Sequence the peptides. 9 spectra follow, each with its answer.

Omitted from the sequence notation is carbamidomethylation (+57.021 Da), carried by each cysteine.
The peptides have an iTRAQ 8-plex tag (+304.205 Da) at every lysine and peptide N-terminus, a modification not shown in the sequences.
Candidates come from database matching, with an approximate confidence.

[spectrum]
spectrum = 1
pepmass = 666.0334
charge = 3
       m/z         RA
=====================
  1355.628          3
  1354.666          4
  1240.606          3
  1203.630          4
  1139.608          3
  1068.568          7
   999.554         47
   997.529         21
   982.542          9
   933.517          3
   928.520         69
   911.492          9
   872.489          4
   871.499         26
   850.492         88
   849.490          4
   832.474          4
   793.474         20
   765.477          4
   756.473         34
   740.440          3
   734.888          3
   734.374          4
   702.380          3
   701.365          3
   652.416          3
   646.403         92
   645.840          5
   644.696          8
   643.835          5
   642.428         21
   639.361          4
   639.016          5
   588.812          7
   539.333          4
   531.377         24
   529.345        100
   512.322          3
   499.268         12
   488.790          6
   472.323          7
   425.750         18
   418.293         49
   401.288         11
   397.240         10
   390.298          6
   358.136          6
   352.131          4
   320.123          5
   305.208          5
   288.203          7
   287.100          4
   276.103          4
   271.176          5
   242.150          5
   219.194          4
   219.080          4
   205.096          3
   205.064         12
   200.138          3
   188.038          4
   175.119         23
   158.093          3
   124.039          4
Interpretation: LLDFGM[+15.9949]AGDNIGALLR, 99%
Modifications: oxidation on M6; Explained intensity: 85%; Protein match: Elongation factor Tu, chloroplastic (TufA, B7GA11)
Annotated peaks:
| m/z | ion |
|---|---|
| 158.093 | y_1-NH3+ |
| 175.119 | y_1+ |
| 205.064 | GM[+15.9949] internal |
| 205.096 | FG internal |
| 219.080 | M[+15.9949]A internal |
| 242.150 | IGA internal |
| 271.176 | y_2-NH3+ |
| 276.103 | GM[+15.9949]A internal |
| 287.100 | GDN internal |
| 288.203 | y_2+ |
| 320.123 | DFG internal |
| 352.131 | FGM[+15.9949] internal |
| 358.136 | AGDN internal |
| 390.298 | a_1+ |
| 401.288 | y_3+ |
| 418.293 | b_1+ |
| 472.323 | y_4+ |
| 512.322 | y_5-NH3+ |
| 529.345 | y_5+ |
| 531.377 | b_2+ |
| 642.428 | y_6+ |
| 644.696 | p-CH4SO+++ |
| 646.403 | b_3+ |
| 756.473 | y_7+ |
| 765.477 | a_4+ |
| 793.474 | b_4+ |
| 832.474 | b_5-H2O+ |
| 850.492 | b_5+ |
| 871.499 | y_8+ |
| 911.492 | y_9-NH3+ |
| 928.520 | y_9+ |
| 982.542 | y_10-NH3+ |
| 997.529 | b_6+ |
| 999.554 | y_10+ |
| 1068.568 | b_7+ |
| 1139.608 | y_12-CH4SO+ |
| 1203.630 | y_12+ |
| 1240.606 | b_9+ |
| 1354.666 | b_10+ |

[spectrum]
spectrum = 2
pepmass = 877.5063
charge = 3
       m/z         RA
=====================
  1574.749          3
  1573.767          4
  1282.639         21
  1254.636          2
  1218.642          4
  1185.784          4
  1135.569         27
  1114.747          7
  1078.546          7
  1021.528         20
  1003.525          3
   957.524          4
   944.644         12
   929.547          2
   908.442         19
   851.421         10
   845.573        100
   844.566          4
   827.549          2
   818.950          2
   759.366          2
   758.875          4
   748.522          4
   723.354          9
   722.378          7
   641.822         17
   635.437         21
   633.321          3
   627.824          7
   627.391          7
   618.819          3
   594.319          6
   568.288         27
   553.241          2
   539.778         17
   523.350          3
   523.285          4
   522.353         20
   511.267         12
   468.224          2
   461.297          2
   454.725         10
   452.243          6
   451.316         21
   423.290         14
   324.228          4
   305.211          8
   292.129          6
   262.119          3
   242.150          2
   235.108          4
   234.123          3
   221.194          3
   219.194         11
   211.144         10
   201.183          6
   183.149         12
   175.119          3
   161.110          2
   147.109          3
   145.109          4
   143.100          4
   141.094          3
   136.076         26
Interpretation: M[+15.9949]AAQEGIGGFYAGLVPILAK, 90%
Modifications: oxidation on M1; Explained intensity: 69%; Protein match: Mitochondrial phosphate carrier protein (PTTT1_LOCUS47326, A0A8J9SF90)
Annotated peaks:
| m/z | ion |
|---|---|
| 136.076 | immonium Y |
| 183.149 | PI-CO internal |
| 211.144 | PI internal |
| 235.108 | YA internal |
| 242.150 | AGL internal |
| 262.119 | GGF internal |
| 292.129 | YAG internal |
| 305.211 | tag ion |
| 324.228 | PIL internal |
| 423.290 | y_5++ |
| 451.316 | y_1+ |
| 452.243 | b_1+ |
| 522.353 | y_2+ |
| 523.285 | b_2+ |
| 594.319 | b_3+ |
| 635.437 | y_3+ |
| 722.378 | b_4+ |
| 748.522 | y_4+ |
| 845.573 | y_5+ |
| 851.421 | b_5+ |
| 908.442 | b_6+ |
| 944.644 | y_6+ |
| 957.524 | b_7-CH4SO+ |
| 1021.528 | b_7+ |
| 1078.546 | b_8+ |
| 1114.747 | y_8+ |
| 1135.569 | b_9+ |
| 1185.784 | y_9+ |
| 1218.642 | b_10-CH4SO+ |
| 1254.636 | a_10+ |
| 1282.639 | b_10+ |
| 1573.767 | b_13+ |

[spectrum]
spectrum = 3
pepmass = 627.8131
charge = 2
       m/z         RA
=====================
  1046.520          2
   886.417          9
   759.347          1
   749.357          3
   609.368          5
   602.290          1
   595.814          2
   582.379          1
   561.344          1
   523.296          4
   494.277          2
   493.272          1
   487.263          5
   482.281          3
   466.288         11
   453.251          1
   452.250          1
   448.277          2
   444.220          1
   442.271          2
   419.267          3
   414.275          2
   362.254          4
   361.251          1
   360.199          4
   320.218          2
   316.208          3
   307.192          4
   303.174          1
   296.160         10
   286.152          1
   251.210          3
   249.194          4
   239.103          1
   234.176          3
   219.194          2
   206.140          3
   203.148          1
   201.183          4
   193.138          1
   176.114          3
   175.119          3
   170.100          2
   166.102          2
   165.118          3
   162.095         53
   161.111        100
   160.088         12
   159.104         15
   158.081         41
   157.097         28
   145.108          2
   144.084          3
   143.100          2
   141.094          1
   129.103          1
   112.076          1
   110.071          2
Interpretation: HFDTM[+15.9949]QR, 90%
Modifications: oxidation on M5; Explained intensity: 6%; Protein match: Iron starvation induced protein (ISIP2A, B7FYL2)
Annotated peaks:
| m/z | ion |
|---|---|
| 110.071 | immonium H |
| 175.119 | y_1+ |
| 286.152 | y_2-NH3+ |
| 303.174 | y_2+ |
| 414.275 | a_1+ |
| 442.271 | b_1+ |
| 487.263 | y_4-CH4SO+ |
| 561.344 | a_2+ |
| 595.814 | p-CH4SO++ |
| 602.290 | y_5-CH4SO+ |
| 749.357 | y_6-CH4SO+ |

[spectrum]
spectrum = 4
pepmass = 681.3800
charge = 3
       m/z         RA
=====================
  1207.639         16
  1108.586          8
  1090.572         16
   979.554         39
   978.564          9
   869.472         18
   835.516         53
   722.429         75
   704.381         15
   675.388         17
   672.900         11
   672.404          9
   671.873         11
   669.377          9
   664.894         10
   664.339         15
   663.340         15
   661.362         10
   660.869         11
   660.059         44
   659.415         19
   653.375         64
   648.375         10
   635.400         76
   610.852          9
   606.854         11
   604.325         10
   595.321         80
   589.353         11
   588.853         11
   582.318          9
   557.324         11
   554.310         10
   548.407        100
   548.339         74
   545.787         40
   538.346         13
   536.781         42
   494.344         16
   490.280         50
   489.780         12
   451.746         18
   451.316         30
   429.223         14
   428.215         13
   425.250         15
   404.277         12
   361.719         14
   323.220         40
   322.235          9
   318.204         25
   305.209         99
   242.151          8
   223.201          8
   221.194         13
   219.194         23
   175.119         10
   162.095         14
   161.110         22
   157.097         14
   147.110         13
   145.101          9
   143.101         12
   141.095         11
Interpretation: AVADATSSTVISPSK, 90%
Modifications: only the fixed ones; Explained intensity: 28%; Protein match: Fasciclin domain-containing protein (PHATRDRAFT_54395, B7FXJ4)
Annotated peaks:
| m/z | ion |
|---|---|
| 305.209 | tag ion |
| 318.204 | y_3++ |
| 361.719 | y_4++ |
| 451.316 | y_1+ |
| 538.346 | y_2+ |
| 635.400 | y_3+ |
| 675.388 | p-H2O+++ |
| 722.429 | y_4+ |
| 835.516 | y_5+ |
| 1090.572 | b_9-H2O+ |
| 1207.639 | b_10+ |

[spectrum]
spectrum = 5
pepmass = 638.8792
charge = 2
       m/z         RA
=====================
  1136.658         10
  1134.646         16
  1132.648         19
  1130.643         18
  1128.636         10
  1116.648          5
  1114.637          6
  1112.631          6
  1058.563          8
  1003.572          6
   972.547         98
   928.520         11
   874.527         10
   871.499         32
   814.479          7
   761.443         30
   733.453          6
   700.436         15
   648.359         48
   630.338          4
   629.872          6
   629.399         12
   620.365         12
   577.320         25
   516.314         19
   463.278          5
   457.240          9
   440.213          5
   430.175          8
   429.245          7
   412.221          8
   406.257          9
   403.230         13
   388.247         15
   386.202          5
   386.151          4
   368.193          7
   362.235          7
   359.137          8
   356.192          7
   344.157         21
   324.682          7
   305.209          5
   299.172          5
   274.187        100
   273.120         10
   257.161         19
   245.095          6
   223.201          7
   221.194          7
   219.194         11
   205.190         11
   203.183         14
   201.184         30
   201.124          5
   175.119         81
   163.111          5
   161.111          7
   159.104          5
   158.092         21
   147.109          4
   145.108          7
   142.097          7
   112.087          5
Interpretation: TGNAIIEVR, 99%
Modifications: only the fixed ones; Explained intensity: 52%
Annotated peaks:
| m/z | ion |
|---|---|
| 112.087 | immonium R-NH3 |
| 158.092 | y_1-NH3+ |
| 175.119 | y_1+ |
| 257.161 | y_2-NH3+ |
| 274.187 | y_2+ |
| 299.172 | NAI internal |
| 356.192 | GNAI internal |
| 386.202 | y_3-NH3+ |
| 403.230 | y_3+ |
| 406.257 | b_1+ |
| 463.278 | b_2+ |
| 516.314 | y_4+ |
| 577.320 | b_3+ |
| 620.365 | a_4+ |
| 629.399 | y_5+ |
| 629.872 | p-H2O++ |
| 648.359 | b_4+ |
| 700.436 | y_6+ |
| 733.453 | a_5+ |
| 761.443 | b_5+ |
| 814.479 | y_7+ |
| 871.499 | y_8+ |
| 874.527 | b_6+ |
| 1003.572 | b_7+ |

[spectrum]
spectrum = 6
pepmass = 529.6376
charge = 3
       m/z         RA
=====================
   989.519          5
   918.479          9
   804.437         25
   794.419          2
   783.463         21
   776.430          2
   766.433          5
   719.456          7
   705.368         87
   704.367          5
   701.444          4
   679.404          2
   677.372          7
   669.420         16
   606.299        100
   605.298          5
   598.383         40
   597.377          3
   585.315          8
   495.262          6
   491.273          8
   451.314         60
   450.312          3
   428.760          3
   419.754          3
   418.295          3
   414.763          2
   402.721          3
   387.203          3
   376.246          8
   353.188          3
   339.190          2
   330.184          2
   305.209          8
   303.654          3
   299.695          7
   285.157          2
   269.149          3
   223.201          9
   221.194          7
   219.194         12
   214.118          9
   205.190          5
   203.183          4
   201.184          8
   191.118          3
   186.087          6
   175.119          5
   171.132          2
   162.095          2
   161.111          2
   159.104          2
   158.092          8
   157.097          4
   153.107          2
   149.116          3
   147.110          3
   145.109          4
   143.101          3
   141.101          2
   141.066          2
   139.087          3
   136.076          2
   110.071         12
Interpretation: ADDVVNAFK, 99%
Modifications: only the fixed ones; Explained intensity: 70%; Protein match: Small ribosomal subunit protein uS5c (rps5, A0T0J5)
Annotated peaks:
| m/z | ion |
|---|---|
| 158.092 | NA-CO internal |
| 186.087 | NA internal |
| 214.118 | VN internal |
| 299.695 | y_2++ |
| 305.209 | tag ion |
| 376.246 | b_1+ |
| 451.314 | y_1+ |
| 491.273 | b_2+ |
| 598.383 | y_2+ |
| 606.299 | b_3+ |
| 669.420 | y_3+ |
| 677.372 | a_4+ |
| 705.368 | b_4+ |
| 766.433 | y_4-NH3+ |
| 783.463 | y_4+ |
| 804.437 | b_5+ |
| 918.479 | b_6+ |
| 989.519 | b_7+ |

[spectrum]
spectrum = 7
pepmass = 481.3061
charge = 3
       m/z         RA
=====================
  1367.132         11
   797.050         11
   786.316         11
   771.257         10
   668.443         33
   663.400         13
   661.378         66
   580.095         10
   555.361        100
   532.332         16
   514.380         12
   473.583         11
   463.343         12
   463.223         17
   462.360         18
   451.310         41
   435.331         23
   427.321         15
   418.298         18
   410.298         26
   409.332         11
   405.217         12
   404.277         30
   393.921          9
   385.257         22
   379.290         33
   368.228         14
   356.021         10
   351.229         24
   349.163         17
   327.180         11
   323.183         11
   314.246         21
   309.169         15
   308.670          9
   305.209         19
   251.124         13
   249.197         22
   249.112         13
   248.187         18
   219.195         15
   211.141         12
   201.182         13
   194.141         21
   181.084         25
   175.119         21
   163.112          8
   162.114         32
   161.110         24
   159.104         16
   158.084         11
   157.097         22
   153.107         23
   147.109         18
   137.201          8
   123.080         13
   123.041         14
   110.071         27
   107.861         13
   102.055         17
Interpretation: VQELLGIPIR, 99%
Modifications: only the fixed ones; Explained intensity: 29%; Protein match: Adenylosuccinate synthetase (PHATRDRAFT_26256, B7FUM7)
Annotated peaks:
| m/z | ion |
|---|---|
| 102.055 | immonium E |
| 175.119 | y_1+ |
| 305.209 | tag ion |
| 368.228 | y_3-NH3+ |
| 385.257 | y_3+ |
| 404.277 | b_1+ |
| 532.332 | b_2+ |
| 555.361 | y_5+ |
| 661.378 | b_3+ |
| 668.443 | y_6+ |

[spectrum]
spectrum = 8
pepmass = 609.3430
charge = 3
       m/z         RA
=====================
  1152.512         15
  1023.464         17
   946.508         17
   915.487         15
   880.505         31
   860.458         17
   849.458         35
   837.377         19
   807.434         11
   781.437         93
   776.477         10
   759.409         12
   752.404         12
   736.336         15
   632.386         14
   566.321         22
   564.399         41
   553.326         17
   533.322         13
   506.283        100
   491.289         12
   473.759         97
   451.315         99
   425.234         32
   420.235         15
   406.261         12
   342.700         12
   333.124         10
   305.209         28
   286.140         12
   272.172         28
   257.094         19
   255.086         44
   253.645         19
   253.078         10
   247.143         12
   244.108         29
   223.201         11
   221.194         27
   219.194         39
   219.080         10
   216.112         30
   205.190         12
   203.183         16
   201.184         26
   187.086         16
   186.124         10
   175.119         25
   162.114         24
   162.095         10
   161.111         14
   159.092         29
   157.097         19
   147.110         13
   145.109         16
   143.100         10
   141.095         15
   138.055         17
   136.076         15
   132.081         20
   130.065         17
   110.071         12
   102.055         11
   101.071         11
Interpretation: TFIDVPPGDEK, 99%
Modifications: only the fixed ones; Explained intensity: 32%; Protein match: Cysteine protease (PHATRDRAFT_25433, B7FSZ7)
Annotated peaks:
| m/z | ion |
|---|---|
| 102.055 | immonium E |
| 305.209 | tag ion |
| 406.261 | b_1+ |
| 425.234 | y_5++ |
| 451.315 | y_1+ |
| 473.759 | y_6++ |
| 553.326 | b_2+ |
| 752.404 | y_4+ |
| 781.437 | b_4+ |
| 849.458 | y_5+ |
| 880.505 | b_5+ |
| 946.508 | y_6+ |

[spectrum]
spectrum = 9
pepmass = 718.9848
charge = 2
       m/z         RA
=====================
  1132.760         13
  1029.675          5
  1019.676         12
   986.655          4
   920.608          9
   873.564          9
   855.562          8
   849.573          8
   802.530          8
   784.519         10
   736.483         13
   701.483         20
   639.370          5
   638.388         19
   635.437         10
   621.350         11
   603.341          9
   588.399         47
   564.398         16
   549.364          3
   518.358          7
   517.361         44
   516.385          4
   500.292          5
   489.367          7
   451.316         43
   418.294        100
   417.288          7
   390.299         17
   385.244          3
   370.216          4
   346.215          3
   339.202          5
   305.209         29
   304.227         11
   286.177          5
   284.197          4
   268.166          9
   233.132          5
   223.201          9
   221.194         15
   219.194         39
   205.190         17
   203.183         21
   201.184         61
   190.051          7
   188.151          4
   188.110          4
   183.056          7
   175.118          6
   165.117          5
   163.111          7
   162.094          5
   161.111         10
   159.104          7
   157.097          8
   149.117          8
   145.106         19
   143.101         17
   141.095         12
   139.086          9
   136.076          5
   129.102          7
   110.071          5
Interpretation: LVALTALK, 99%
Modifications: only the fixed ones; Explained intensity: 50%; Protein match: Importin N-terminal domain-containing protein (PHATRDRAFT_29967, B7G8T5)
Annotated peaks:
| m/z | ion |
|---|---|
| 268.166 | ALT-H2O internal |
| 284.197 | VAL internal |
| 286.177 | ALT internal |
| 305.209 | tag ion |
| 385.244 | VALT internal |
| 390.299 | a_1+ |
| 418.294 | b_1+ |
| 451.316 | y_1+ |
| 489.367 | a_2+ |
| 517.361 | b_2+ |
| 564.398 | y_2+ |
| 588.399 | b_3+ |
| 635.437 | y_3+ |
| 701.483 | b_4+ |
| 736.483 | y_4+ |
| 784.519 | b_5-H2O+ |
| 802.530 | b_5+ |
| 849.573 | y_5+ |
| 855.562 | b_6-H2O+ |
| 873.564 | b_6+ |
| 920.608 | y_6+ |
| 986.655 | b_7+ |
| 1019.676 | y_7+ |

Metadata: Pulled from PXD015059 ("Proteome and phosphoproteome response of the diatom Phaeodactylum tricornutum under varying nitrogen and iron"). This sample is of Phaeodactylum tricornutum origin. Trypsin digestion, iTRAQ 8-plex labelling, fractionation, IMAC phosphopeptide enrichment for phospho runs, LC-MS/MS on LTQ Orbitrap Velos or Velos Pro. For digestion, trypsin was used. The mass spectrometer used for acquisition was LTQ Orbitrap Velos.